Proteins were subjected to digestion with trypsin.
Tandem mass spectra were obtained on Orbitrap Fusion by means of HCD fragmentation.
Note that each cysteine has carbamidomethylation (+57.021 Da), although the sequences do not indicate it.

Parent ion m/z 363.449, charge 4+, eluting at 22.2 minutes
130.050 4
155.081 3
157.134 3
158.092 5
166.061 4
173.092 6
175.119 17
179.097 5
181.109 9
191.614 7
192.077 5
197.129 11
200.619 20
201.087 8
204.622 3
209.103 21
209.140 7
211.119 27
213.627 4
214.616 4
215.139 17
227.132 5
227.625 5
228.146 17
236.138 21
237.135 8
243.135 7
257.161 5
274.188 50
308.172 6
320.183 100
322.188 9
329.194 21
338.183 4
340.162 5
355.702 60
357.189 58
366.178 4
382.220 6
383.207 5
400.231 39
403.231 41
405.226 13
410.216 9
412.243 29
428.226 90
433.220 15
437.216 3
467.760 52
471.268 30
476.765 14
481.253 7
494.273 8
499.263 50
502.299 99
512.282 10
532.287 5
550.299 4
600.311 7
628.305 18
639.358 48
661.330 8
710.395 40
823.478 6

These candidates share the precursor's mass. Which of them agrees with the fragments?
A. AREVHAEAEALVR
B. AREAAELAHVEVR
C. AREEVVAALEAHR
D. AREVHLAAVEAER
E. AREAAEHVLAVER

The answer is B.

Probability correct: 0.99
Peak assignments:
mz,ion
158.092,y1-NH3
173.092,internal EA-CO
175.119,y1
179.097,b3++
181.109,internal AH-CO
201.087,internal EA
209.103,internal AH
209.140,internal HV-CO
211.119,b2-NH3
214.616,b4++
215.139,internal EL-CO
228.146,b2
237.135,internal HV
243.135,internal EL
257.161,y2-NH3
274.188,y2
308.172,internal AHV
320.183,y5++
322.188,internal LAH
329.194,a3
340.162,b3-NH3
355.702,y6++
357.189,b3
366.178,internal HVE
400.231,a4
403.231,y3
410.216,b4-H2O
412.243,y7++
428.226,b4
437.216,internal AHVE
467.760,y8-H2O++
471.268,a5
476.765,y8++
481.253,b5-H2O
499.263,b5
502.299,y4
512.282,y9++
600.311,a6
628.305,b6
639.358,y5
710.395,y6
823.478,y7